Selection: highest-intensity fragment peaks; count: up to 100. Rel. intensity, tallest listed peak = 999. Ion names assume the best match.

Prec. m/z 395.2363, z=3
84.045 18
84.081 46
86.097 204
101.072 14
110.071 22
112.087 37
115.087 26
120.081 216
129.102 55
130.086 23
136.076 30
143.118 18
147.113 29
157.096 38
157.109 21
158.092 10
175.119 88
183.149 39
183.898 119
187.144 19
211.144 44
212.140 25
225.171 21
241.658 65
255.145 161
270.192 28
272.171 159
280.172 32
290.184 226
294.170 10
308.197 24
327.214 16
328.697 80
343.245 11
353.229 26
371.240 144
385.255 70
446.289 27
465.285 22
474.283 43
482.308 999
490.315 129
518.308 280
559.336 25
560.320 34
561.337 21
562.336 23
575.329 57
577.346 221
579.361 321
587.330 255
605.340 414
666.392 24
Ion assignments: {"y1 +R": 175.119, "y2 +P": 272.171, "y3 +L": 385.255, "y4 +P": 482.308, "y4²⁺": 241.658, "y5 +P": 579.361, "y5²⁺": 290.184, "y6 +S": 666.392, "b2 +RI": 270.192, "b3 +T": 371.240, "b4 +F": 518.308, "b5 +S": 605.340, "y1-H2O": 157.109, "y1-NH3": 158.092, "y2-NH3": 255.145, "y4-NH3": 465.285, "y5-NH3": 562.336, "b3-H2O": 353.229, "b5-H2O": 587.330, "b5-H2O²⁺": 294.170, "a3": 343.245, "a4": 490.315, "a5": 577.346, "PL-CO internal": 183.149, "PL internal": 211.144, "PPL internal": 308.197, "L/I immonium": 86.097, "R-NH3 immonium": 112.087, "F immonium": 120.081}
Peptide: RITFSPPLPR (confidence 99%)
Chemical formula: C55H90N16O13
Mass error: -0.2 ppm
Matched intensity: 84%
Bond coverage: 8 of 9
Species: Homo sapiens
Observed mass: 1182.687 Da

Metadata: The sample derives from Homo sapiens. Recorded for this sample: material: high-grade serous ovarian tumour tissue; clinical group: high-grade serous ovarian cancer. The peptides result from digestion with trypsin. The method of fragmentation was HCD.